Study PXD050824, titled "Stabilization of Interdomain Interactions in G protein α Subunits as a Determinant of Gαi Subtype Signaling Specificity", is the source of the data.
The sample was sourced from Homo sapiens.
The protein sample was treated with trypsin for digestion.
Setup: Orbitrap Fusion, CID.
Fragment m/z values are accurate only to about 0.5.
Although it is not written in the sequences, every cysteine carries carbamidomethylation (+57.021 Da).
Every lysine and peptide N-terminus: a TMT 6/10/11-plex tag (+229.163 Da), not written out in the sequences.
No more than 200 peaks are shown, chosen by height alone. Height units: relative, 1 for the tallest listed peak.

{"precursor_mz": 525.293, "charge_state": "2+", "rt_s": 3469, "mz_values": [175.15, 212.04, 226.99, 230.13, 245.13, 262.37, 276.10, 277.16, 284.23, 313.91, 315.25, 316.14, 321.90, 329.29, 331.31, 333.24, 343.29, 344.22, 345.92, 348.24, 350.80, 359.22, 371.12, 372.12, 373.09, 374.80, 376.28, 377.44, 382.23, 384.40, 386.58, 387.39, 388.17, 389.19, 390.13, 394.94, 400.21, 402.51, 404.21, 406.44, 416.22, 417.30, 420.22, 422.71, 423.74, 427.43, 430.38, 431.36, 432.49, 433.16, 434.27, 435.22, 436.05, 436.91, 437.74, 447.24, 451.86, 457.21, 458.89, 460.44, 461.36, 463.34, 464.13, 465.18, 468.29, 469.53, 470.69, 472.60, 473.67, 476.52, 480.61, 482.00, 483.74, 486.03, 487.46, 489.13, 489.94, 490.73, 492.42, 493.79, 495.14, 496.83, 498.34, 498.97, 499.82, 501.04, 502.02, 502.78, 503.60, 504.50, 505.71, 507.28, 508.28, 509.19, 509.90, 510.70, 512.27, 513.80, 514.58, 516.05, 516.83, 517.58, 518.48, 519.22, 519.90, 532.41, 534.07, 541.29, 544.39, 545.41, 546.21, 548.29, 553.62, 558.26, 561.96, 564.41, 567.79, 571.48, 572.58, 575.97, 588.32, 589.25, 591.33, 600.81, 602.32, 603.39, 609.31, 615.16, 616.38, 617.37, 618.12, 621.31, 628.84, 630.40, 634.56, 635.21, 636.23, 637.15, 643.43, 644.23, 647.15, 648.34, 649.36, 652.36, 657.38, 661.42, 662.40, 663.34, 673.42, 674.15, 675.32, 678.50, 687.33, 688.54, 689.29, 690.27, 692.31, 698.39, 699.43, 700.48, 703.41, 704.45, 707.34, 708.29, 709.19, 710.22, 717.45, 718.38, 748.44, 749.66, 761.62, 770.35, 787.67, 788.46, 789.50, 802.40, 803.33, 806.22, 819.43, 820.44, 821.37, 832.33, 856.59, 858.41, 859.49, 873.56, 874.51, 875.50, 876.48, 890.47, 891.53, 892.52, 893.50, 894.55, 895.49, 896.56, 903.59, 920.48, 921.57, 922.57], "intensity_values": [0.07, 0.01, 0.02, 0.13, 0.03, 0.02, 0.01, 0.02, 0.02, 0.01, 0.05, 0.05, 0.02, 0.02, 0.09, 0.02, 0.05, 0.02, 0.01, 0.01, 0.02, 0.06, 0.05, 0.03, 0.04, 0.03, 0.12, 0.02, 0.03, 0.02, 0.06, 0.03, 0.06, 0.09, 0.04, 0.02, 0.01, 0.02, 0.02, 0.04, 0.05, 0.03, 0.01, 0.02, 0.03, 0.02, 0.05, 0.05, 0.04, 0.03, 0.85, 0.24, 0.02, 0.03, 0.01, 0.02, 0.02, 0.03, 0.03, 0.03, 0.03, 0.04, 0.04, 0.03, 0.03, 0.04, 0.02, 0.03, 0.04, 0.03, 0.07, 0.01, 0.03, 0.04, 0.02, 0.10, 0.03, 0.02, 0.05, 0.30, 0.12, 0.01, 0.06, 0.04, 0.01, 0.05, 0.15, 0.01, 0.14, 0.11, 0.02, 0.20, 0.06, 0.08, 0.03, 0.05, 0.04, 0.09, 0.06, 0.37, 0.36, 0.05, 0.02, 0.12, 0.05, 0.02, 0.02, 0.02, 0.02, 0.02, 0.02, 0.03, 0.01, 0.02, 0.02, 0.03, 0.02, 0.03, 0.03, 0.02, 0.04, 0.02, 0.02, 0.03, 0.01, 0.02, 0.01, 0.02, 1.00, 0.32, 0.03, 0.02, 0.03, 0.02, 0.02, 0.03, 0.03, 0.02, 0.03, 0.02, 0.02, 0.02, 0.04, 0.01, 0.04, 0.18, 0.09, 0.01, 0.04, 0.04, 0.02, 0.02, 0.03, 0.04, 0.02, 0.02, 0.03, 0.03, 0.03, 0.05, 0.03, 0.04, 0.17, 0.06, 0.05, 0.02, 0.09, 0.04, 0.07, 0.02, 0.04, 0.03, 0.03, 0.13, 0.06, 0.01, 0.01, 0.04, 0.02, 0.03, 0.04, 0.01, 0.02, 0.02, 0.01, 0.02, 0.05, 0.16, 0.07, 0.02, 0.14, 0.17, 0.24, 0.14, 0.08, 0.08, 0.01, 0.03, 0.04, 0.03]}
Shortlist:
* LSADTASR [0.98]
Modified residues: only the fixed ones
Elemental formula: C40[13C]4H77N12[15N]O16
Bonds covered: 6 of 7
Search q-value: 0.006
Organism: Homo sapiens
Measured neutral mass: 1048.571 Da
Residues the ladder does not order: A3-D4
Labelled peaks:
175.15,y(1)
343.29,b(1)
416.22,y(4)-H2O
430.38,b(2)
434.27,y(4)
435.22,y(4)+i
516.05,prec-H2O²⁺
616.38,b(4)
617.37,b(4)+i
699.43,b(5)-H2O
707.34,y(7)
708.29,y(7)+i
717.45,b(5)
718.38,b(5)+i
788.46,b(6)
789.50,b(6)+i
875.50,b(7)
876.48,b(7)+i